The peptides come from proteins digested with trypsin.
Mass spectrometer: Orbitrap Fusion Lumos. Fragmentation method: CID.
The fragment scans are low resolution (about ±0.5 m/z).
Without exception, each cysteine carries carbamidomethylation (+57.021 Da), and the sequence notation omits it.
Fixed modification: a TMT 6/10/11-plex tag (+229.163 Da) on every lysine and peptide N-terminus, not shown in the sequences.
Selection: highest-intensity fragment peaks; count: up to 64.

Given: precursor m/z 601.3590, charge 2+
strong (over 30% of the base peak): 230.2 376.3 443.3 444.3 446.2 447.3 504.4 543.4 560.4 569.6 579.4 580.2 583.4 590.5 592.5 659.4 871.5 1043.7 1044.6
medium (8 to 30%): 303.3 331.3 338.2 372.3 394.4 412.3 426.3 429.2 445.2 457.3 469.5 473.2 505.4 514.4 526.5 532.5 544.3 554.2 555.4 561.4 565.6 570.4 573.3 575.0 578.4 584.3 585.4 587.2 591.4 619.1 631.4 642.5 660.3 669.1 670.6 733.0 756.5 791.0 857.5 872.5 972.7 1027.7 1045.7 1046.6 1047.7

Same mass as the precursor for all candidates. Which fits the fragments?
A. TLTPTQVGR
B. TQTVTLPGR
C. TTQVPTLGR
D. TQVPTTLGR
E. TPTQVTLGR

Answer: C, TTQVPTLGR. b and y ions matched in the spectrum: 7 for A, 8 for B, 10 for C, 7 for D and 6 for E.

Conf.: firm
Fragment matches: 446.2 y4, 543.4 y5, 642.5 y6, 871.5 y8, 331.3 b1, 560.4 b3, 659.4 b4, 756.5 b5, 857.5 b6, 1027.7 b8, 429.2 y4-NH3, 303.3 a1, 631.4 a4, 592.5 precursor-H2O²⁺, 544.3 y5+i, 561.4 b3+i, 660.3 b4+i, 872.5 y8+i